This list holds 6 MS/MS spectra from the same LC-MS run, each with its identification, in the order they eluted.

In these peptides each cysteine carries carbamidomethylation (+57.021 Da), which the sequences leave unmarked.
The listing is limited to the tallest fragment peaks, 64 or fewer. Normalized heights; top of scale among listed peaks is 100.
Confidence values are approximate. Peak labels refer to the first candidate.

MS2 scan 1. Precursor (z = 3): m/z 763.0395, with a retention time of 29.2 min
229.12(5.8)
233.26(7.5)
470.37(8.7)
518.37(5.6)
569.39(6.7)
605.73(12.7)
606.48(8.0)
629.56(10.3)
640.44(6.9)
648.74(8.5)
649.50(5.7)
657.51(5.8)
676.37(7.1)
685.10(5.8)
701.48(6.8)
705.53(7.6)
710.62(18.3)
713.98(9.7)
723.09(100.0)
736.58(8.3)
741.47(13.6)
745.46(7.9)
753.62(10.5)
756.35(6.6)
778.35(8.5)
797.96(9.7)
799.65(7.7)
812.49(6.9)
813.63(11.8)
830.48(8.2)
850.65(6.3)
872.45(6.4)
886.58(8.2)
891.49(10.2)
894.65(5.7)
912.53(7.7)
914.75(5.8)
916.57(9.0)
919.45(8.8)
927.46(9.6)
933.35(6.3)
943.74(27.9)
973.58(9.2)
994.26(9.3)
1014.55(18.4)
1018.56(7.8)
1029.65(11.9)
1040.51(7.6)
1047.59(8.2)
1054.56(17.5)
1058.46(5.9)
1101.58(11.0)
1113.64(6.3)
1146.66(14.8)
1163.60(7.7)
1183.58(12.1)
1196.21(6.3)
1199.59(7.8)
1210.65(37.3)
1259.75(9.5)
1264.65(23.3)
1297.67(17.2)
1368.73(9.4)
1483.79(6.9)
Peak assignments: {"470.37": "y4+", "569.39": "y5+ +V", "741.47": "y7+ +TA", "812.49": "y8+ +A", "927.46": "y9+ +D", "1014.55": "y10+ +S", "1113.64": "y11+ +V", "1210.65": "y12+ +P", "605.73": "y12++", "1297.67": "y13+ +S", "1368.73": "y14+ +A", "685.10": "y14++", "1483.79": "y15+ +D", "778.35": "y16++ +A", "813.63": "y17++ +A", "943.74": "y19++ +PY", "629.56": "y19+++", "994.26": "y20++ +T", "850.65": "b18-H2O++", "1047.59": "b22-H2O++"}
Candidates, best first:
1. GIETPYAADASPVSDATAVHGTR selected as M+1 - 99%
Formula: C97H152N28O36 | Theoretical neutral mass: 2285.0924 Da | Explained intensity: 33% | Bond coverage: 15 of 22 | Residues whose order the peaks leave open: G1-E3, P5-Y6, T17-A18, H20-R23

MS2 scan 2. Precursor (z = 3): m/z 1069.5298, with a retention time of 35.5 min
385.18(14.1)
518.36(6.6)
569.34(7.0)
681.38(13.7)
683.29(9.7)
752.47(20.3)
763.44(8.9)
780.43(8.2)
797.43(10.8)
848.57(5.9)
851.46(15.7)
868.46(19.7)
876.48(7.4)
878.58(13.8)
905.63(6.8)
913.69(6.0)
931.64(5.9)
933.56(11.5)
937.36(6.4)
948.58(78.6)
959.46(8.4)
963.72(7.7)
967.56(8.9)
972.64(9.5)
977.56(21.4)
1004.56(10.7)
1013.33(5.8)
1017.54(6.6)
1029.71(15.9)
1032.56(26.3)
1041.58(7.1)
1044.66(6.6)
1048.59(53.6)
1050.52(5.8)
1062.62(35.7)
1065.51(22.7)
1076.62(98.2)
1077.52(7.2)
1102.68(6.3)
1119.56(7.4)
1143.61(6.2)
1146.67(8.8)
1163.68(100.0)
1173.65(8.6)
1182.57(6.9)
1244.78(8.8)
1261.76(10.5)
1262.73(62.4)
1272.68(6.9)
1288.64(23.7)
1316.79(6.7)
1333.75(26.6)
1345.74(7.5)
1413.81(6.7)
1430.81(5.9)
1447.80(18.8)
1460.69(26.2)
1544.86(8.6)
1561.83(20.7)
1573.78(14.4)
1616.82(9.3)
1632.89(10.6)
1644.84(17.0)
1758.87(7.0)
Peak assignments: {"518.36": "y4+", "681.38": "y5+ +Y", "752.47": "y6+ +A", "851.46": "y7+ +V", "948.58": "y8+ +P", "1062.62": "y9+ +N", "1163.68": "y10+ +T", "1262.73": "y11+ +V", "1333.75": "y12+ +A", "1447.80": "y13+ +N", "1561.83": "y14+ +N", "1632.89": "y15+ +A", "1065.51": "y20++", "763.44": "b6+", "876.48": "b7+ +I", "977.56": "b8+ +T", "1076.62": "b9+ +V", "1173.65": "b10+ +P", "1288.64": "b11+ +N[Deamidated]", "1345.74": "b12+ +G", "1460.69": "b13+ +D", "1573.78": "b14+ +L", "1644.84": "b15+ +A", "1758.87": "b16+ +N", "972.64": "b18++ +NA", "1044.66": "y9-H2O+", "1146.67": "y10-NH3+", "1244.78": "y11-H2O+", "1316.79": "y12-NH3+", "1430.81": "y13-NH3+", "1544.86": "y14-NH3+", "963.72": "b18-H2O++", "848.57": "a7+", "1048.59": "a9+", "959.46": "b8-H2O+ or y18++", "1077.52": "b9+ M+1"}
Candidates, best first:
1. TFDNERITVPN[Deamidated]GDLANNAVTNPVAYETLR selected as M+1 - 90%
Formula: C138H217N39O49 | Theoretical neutral mass: 3204.5687 Da | Explained intensity: 75% | Bond coverage: 20 of 28 | Residues whose order the peaks leave open: T1-R6, E26-R29

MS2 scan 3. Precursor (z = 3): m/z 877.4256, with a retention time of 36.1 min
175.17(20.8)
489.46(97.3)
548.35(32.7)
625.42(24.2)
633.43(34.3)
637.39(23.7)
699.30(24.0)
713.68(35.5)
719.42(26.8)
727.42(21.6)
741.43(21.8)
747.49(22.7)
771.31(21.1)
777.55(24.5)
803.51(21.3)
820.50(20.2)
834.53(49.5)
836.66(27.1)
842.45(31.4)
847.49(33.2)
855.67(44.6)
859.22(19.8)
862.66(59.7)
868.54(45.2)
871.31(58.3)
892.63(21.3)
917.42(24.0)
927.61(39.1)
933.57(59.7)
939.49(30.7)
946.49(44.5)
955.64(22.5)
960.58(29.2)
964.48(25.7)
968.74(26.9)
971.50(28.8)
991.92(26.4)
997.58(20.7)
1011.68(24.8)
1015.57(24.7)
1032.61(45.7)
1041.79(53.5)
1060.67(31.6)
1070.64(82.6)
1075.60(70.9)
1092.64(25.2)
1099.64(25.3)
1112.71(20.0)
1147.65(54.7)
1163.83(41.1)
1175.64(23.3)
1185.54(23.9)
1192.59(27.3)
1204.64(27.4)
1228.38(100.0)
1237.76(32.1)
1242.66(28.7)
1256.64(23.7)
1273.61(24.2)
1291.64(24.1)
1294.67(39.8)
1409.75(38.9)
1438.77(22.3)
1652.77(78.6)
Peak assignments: {"175.17": "y1+ +R", "489.46": "y8++", "1092.64": "y9+ +D", "713.68": "y12++ +SFV", "842.45": "y14++ +EE", "927.61": "y16++ +AV", "991.92": "y17++ +E", "1041.79": "y18++ +V", "1163.83": "y20++ +ED", "548.35": "b4+", "847.49": "b7+ +VEA", "946.49": "b8+ +V", "1075.60": "b9+ +E", "1204.64": "b10+ +E", "1291.64": "b11+ +S", "1438.77": "b12+ +F", "1652.77": "b14+ +VD", "862.66": "b15++ +A", "1228.38": "b21++", "625.42": "y5-NH3+", "960.58": "y8-NH3+", "1273.61": "b11-H2O+", "637.39": "b11-H2O++", "871.31": "prec-H2O+++"}
Candidates, best first:
1. FREDVEAVEESFVDAYTPVRDR selected as M+1 - 99%
Formula: C115H173N31O40 | Theoretical neutral mass: 2628.2456 Da | Explained intensity: 45% | Bond coverage: 14 of 21 | Residues whose order the peaks leave open: F1-R2, E3-D4, Y16-D21

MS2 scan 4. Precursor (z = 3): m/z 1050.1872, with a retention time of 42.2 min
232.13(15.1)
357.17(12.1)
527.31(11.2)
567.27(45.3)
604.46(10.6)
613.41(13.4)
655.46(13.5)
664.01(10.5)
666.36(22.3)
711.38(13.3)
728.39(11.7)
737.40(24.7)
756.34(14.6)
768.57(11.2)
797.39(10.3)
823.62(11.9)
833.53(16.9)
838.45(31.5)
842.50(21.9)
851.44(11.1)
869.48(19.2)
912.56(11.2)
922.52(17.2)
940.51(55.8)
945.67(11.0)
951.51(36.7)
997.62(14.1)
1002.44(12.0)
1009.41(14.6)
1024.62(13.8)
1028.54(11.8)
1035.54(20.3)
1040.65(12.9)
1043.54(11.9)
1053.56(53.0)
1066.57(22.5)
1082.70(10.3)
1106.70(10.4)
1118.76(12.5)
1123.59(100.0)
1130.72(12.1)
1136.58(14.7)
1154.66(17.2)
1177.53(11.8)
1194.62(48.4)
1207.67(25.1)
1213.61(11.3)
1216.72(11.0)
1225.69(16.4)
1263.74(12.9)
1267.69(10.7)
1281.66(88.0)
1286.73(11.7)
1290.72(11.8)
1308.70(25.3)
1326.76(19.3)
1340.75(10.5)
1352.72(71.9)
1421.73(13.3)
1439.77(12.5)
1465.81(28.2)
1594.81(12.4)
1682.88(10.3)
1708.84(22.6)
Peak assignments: {"232.13": "y2+ +GR", "567.27": "y5+ +GYD", "666.36": "y6+ +V", "737.40": "y7+ +A", "838.45": "y8+ +T", "951.51": "y9+ +L", "1066.57": "y10+ +D", "1123.59": "y11+ +G", "1194.62": "y12+ +A", "1281.66": "y13+ +S", "1352.72": "y14+ +A", "1465.81": "y15+ +L", "1594.81": "y16+ +E", "1708.84": "y17+ +N", "997.62": "y20++ +ATL", "756.34": "b7+", "869.48": "b8+ +L", "940.51": "b9+ +A", "1053.56": "b10+ +I", "527.31": "b10++", "1154.66": "b11+ +T", "1225.69": "b12+ +A", "613.41": "b12++", "1326.76": "b13+ +T", "664.01": "b13++", "1439.77": "b14+ +L", "1682.88": "b16+ +NE", "1263.74": "y13-H2O+", "851.44": "b8-H2O+", "922.52": "b9-H2O+", "1035.54": "b10-H2O+", "1136.58": "b11-H2O+", "1207.67": "b12-H2O+", "1308.70": "b13-H2O+", "1421.73": "b14-H2O+", "768.57": "b15-H2O++", "728.39": "a7+"}
Candidates, best first:
1. ETHTTGELAITATLNELASAGDLTAVGYDGR selected as M+1 - 99%
Formula: C133H215N37O51 | Theoretical neutral mass: 3146.5368 Da | Explained intensity: 75% | Bond coverage: 21 of 30 | Residues whose order the peaks leave open: E1-E7, G27-D29, G30-R31

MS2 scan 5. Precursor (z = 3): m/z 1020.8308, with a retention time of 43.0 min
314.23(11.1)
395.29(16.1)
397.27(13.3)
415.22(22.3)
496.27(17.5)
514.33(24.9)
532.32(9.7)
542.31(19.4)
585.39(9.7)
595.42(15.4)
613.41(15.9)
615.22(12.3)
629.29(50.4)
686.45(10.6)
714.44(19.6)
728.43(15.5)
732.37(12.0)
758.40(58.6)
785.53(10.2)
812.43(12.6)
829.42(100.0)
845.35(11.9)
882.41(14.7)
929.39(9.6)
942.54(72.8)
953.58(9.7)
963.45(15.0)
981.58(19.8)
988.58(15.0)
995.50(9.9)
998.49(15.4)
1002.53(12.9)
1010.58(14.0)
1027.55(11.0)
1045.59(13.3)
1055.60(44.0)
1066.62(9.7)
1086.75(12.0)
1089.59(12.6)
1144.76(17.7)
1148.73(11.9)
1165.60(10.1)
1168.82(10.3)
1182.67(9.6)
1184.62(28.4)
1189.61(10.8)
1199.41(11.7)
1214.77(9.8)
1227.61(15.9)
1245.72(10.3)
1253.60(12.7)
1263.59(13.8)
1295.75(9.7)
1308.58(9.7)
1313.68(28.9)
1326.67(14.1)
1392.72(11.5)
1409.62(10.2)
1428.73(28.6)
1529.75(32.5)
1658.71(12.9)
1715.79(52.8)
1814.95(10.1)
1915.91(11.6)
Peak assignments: {"395.29": "y3+ +GYR", "542.31": "y4+ +F", "629.29": "y5+ +S", "758.40": "y6+ +E", "829.42": "y7+ +A", "942.54": "y8+ +L", "1055.60": "y9+ +L", "1184.62": "y10+ +E", "1313.68": "y11+ +E", "1428.73": "y12+ +D", "1529.75": "y13+ +T", "1658.71": "y14+ +E", "1715.79": "y15+ +G", "1814.95": "y16+ +V", "1915.91": "y17+ +T", "1089.59": "y19++ +VY", "415.22": "b4+", "514.33": "b5+ +V", "613.41": "b6+ +V", "728.43": "b7+ +D", "785.53": "b8+ +G", "882.41": "b9+ +P", "981.58": "b10+ +V", "1144.76": "b11+ +Y", "1245.72": "b12+ +T", "812.43": "y7-NH3+", "1295.75": "y11-H2O+", "397.27": "b4-H2O+", "496.27": "b5-H2O+", "595.42": "b6-H2O+", "1227.61": "b12-H2O+", "1326.67": "b13-H2O+", "585.39": "a6+", "953.58": "a10+"}
Candidates, best first:
1. VTVDVVDGPVYTVGETDEELLAESFGYR selected as M+1 - 99%
Formula: C136H207N31O49 | Theoretical neutral mass: 3058.4659 Da | Explained intensity: 70% | Bond coverage: 22 of 27 | Residues whose order the peaks leave open: V1-D4, G26-R28

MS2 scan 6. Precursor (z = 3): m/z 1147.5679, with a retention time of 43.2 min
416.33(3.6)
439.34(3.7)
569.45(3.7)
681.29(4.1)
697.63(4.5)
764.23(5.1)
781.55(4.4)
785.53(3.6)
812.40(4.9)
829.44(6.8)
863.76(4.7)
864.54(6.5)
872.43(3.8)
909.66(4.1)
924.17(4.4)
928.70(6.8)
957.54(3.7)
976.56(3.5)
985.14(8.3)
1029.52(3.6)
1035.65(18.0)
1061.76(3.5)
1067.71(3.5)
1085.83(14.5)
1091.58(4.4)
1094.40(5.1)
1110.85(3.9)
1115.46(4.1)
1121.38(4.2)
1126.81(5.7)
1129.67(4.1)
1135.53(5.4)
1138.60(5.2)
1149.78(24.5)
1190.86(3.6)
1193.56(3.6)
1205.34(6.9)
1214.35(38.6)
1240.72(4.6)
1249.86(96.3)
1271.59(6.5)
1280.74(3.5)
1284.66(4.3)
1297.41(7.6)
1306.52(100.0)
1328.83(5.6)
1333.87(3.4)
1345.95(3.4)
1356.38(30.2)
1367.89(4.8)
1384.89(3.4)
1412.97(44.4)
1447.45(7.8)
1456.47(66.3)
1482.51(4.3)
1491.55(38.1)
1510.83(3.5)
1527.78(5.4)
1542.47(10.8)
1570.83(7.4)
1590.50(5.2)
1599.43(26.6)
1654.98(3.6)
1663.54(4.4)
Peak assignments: {"439.34": "y3+ +YTR", "985.14": "y17++", "1035.65": "y18++ +T", "1149.78": "y20++ +EV", "1214.35": "y21++ +E", "1249.86": "y22++ +A", "1306.52": "y23++ +I", "1412.97": "y25++ +NV", "1456.47": "y26++ +S", "1491.55": "y27++ +A", "1542.47": "y28++ +T", "1570.83": "y29++ +G", "1599.43": "y30++ +G", "829.44": "b9+", "957.54": "b19++", "681.29": "y5-H2O+"}
Candidates, best first:
1. IEGGTASNVIAEEVTIEAEVRGETTALMEYTR selected as M+1 - 99%
Formula: C145H239N39O55S | Theoretical neutral mass: 3438.6824 Da | Explained intensity: 66% | Bond coverage: 14 of 31 | Residues whose order the peaks leave open: I1-E2, N8-V9, E13-V14, I16-E19, V20-E29, Y30-R32

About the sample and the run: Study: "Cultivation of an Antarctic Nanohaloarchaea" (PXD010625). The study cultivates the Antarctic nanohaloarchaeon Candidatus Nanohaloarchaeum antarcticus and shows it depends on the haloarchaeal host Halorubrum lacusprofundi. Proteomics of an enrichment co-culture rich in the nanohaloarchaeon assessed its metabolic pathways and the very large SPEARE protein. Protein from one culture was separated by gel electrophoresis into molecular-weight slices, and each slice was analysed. Recorded for this sample: run type: fraction series; organism: Candidatus Nanohaloarchaeum antarcticus with Halorubrum lacusprofundi (enrichment co-culture); material: cells (whole cell protein extract); extract: SDS-PAGE gel slice, in-gel trypsin digest; fraction: gel slice below 52 kDa. Digested with trypsin. Recorded on Orbitrap Fusion Lumos. Fragment masses are of low resolution, good to about 0.5 m/z.